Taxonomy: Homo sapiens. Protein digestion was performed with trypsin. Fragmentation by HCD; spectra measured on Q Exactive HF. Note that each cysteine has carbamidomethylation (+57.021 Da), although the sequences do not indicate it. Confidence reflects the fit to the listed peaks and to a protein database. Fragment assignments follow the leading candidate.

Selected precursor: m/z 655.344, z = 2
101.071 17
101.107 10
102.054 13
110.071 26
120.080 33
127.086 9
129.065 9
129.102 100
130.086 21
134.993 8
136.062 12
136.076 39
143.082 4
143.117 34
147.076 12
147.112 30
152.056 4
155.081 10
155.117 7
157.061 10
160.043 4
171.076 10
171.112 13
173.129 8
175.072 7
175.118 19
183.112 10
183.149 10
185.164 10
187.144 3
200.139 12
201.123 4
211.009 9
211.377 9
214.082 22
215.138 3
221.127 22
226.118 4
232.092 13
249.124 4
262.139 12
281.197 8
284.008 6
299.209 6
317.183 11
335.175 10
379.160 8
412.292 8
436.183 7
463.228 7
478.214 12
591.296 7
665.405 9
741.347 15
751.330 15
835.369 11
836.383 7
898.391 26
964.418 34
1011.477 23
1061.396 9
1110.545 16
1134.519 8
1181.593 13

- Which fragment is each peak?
  147.112: y1 +K, 262.139: y2 +D, 478.214: y4 +SE, 591.296: y5 +L, 751.330: y6 +C, 898.391: y7 +F, 1011.477: y8 +L, 1110.545: y9 +V, 1181.593: y10 +A, 200.139: b2 +KA, 299.209: b3 +V, 412.292: b4 +L, 129.102: y1-H2O, 130.086: y1-NH3, 183.112: b2-NH3, 281.197: b3-H2O, 101.107: a1, 102.054: E immonium, 120.080: F immonium

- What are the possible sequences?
  KAVLFCLSEDK
Probability: 0.99

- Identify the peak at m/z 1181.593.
  The ion y10 gives the peak at m/z 1181.593; it corresponds to the last 10 residues (AVLFCLSEDK), charge 1+.

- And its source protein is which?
  Cofilin-1 (CFL1, P23528), residues 34 to 44.

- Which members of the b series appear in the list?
  b2, b3 and b4.